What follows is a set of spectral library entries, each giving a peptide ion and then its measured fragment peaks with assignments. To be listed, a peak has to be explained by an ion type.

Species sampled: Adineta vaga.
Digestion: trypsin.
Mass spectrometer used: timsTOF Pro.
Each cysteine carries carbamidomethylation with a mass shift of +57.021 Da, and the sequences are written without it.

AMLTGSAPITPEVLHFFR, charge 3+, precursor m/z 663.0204
215.1395 8 int(LT)
312.1918 6 int(PIT)
316.1698 10 b(3)
317.1471 7 int(TGSA)
326.1732 11 int(PEV)
346.1821 5 int(MLT)
360.2055 7 y(5)++
474.2427 8 b(5)
474.2627 9 y(7)++
543.2557 8 b(6)-H2O
564.3005 7 y(9)-H2O++
573.3069 17 y(9)++
606.3179 29 y(4)
632.3134 5 b(7)
669.3745 13 y(11)-H2O++
678.3780 60 y(11)++
713.9079 7 y(12)++
719.3939 11 y(5)
818.4634 25 y(6)
836.4457 11 y(15)++
884.4747 6 y(16)-NH3++
947.5002 8 y(7)
1044.5613 100 y(8)
1145.6031 37 y(9)
Confidence: 95%
Alternative assignments: AMITGSAPITPEVLHFFR, 5%

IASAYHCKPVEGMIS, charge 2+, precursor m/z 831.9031
254.1494 5 b(3)-H2O
272.1594 6 b(3)
302.1513 6 int(GMI)
343.2009 6 b(4)
426.1905 6 int(HCK)
536.2422 5 y(5)
579.2774 8 y(10)++
619.8035 8 b(11)-H2O++
627.3171 7 int(PVEGMI)
643.3209 43 b(6)
657.3196 23 b(12)++
687.3257 15 y(12)-H2O++
687.8105 5 y(12)-NH3++
688.3182 7 y(12)-NH3++ isotope
722.8404 90 b(13)++
732.3614 17 y(7)
739.8341 15 y(13)++
775.3599 18 y(14)++
779.3828 59 b(14)++
779.8851 100 b(14)++ isotope
803.3541 21 b(7)
822.8942 11 p-H2O++
860.4523 7 y(8)
931.4496 33 b(8)
1020.4877 9 y(9)
1127.5677 8 b(10)
1157.5487 8 y(10)
Confidence: 99%

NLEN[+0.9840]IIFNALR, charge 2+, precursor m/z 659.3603
228.1324 3 b(2)
243.1356 8 int(LE)
262.1192 4 int(FN)
357.1745 11 b(3)
358.1627 7 int(LEN[+0.9840])
359.2406 6 y(3)
446.2395 8 int(IFNA)
454.1946 3 b(4)-H2O
471.2437 3 int(LEN[+0.9840]I)
472.2051 30 b(4)
473.2798 20 y(4)
557.2953 13 a(5)
568.2640 9 b(5)-NH3
585.2881 21 b(5)
620.3513 100 y(5)
650.8491 10 p-NH3++
733.4355 96 y(6)
846.5214 42 y(7)
961.5475 83 y(8)
1090.5880 61 y(9)
Confidence: 99%